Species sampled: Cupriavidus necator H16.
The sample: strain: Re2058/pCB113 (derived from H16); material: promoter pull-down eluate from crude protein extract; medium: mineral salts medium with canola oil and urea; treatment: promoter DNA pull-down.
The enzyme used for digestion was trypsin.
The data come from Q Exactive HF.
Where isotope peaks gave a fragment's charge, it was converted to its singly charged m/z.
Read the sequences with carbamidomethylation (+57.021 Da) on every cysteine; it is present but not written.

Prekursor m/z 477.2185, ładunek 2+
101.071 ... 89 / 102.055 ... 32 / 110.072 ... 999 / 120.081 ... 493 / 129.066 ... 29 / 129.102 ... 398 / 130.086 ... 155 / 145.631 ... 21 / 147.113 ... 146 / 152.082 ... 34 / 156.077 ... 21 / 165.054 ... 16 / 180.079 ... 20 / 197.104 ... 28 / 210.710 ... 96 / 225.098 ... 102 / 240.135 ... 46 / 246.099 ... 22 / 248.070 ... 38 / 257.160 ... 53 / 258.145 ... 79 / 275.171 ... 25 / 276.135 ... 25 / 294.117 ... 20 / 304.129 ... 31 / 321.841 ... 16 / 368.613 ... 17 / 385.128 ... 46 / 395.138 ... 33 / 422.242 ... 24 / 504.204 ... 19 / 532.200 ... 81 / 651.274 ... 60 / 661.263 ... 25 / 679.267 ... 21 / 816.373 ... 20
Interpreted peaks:
147.113	y1 +K
275.171	y2 +Q
422.242	y3 +F
816.373	y6 +SCF
225.098	b2 +HS
385.128	b3 +C
532.200	b4 +F
679.267	b5 +F
129.102	y1-H2O
130.086	y1-NH3
257.160	y2-H2O
258.145	y2-NH3
661.263	b5-H2O
197.104	a2
504.204	a4
651.274	a5
248.070	int SC
276.135	int FQ
395.138	int SCF
101.071	Q immonium
110.072	H immonium
120.081	F immonium
Possible sequences: {"HSCFFQK": "99%"}
Precursor mass error: -0.1 ppm; Cleavages seen: 6 of 6; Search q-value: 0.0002; Protein match: Phosphoribosyl-AMP cyclohydrolase (hisI, Q0K694); Location: 101-107; Taxon: Cupriavidus necator; Residues the ladder does not order: none